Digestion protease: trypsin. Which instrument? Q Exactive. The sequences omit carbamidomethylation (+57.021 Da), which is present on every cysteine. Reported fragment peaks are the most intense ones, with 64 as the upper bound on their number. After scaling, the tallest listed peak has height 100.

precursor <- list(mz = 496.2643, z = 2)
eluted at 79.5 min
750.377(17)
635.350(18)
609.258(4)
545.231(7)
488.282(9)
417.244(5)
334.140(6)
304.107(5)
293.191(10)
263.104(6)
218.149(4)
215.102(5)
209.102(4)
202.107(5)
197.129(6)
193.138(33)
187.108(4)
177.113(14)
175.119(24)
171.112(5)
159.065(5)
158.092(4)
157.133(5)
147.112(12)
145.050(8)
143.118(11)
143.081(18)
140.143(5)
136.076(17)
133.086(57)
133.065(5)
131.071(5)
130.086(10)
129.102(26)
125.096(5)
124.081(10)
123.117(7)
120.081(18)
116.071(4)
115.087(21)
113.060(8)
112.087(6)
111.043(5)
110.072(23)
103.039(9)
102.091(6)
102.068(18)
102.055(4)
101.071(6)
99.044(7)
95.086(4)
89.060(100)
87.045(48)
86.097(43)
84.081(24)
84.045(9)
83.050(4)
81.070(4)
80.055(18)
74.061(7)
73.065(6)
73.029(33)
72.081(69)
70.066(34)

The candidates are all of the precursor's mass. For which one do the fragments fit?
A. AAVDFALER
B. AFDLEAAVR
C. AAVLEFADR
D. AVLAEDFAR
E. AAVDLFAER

Answer: A (AAVDFALER). How many b and y ions match? 6 for A, 2 for B, 3 for C, 2 for D and 4 for E.

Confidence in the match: high
Explained peaks: imm. V (72.081), imm. L/I (86.097), y1+ (175.119), a2+ (115.087), y5+ (635.350), b2+ (143.081), imm. F (120.081), y6+ (750.377), imm. E-H2O (84.045), y4+ (488.282), int. DFA (334.140), imm. R-NH3 (112.087), y3+ (417.244), imm. E (102.055), y1-NH3+ (158.092)